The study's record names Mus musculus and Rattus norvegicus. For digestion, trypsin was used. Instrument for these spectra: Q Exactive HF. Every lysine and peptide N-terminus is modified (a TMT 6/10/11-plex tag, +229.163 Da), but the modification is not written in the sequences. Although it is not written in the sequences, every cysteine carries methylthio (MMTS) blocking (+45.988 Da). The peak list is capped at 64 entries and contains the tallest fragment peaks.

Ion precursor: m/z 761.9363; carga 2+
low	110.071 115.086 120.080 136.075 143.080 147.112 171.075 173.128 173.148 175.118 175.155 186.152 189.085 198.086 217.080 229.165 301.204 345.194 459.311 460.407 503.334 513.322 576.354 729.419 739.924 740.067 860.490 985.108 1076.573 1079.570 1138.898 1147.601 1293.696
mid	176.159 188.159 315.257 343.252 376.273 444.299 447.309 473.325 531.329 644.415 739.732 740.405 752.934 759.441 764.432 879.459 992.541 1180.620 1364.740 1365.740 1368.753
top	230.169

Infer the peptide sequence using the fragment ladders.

The neutral mass calculated from the precursor m/z 761.9363 and charge 2+ is 1521.858 Da.

Take water plus a proton (19.018) as the start and read the y series from the C-terminus:
y1 376.273: +357.255 = K(+229.16)
y2 447.309: +71.036 = A
y3 576.354: +129.045 = E
y5 764.432: +188.078 = a mass that would fit G + M, or S + T
y6 879.459: +115.027 = D
y7 992.541: +113.082 = L/I
y8 1079.570: +87.029 = S
y9 1180.620: +101.050 = T
How far from the last y ion to MH+? 342.25 = L/I with the terminal +229.16

b ladder, read from the N-terminal end, beginning with a proton (1.007):
b1 343.252: +342.245 = L/I with the terminal +229.16
b2 444.299: +101.047 = T
b3 531.329: +87.030 = S
b4 644.415: +113.086 = L/I
b5 759.441: +115.026 = D
b6 860.490: +101.049 = T
b8 1076.573: +216.083 = a mass that would fit D + T, or E + S
b9 1147.601: +71.028 = A
Difference between MH+ less water and the last b ion: 357.25 = K(+229.16)

Across the two ladders, b 860.490 to the complement of y 576.354: 87.03 = S

The peptide ITSIDTSEAK is the match, with a theoretical mass of 1521.866 Da. Caveat: nothing in these steps tells L from I.

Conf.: high
Peak labels:
171.08 int(TS-H2O)
189.09 int(TS)
217.08 int(DT)
230.17 tag ion
315.26 a1
343.25 b1
376.27 y1
444.30 b2
447.31 y2
503.33 a3
513.32 b3-H2O
531.33 b3
576.35 y3
644.42 b4
752.93 parent-H2O^2
759.44 b5
764.43 y5
860.49 b6
879.46 y6
992.54 y7
1076.57 b8
1079.57 y8
1147.60 b9
1180.62 y9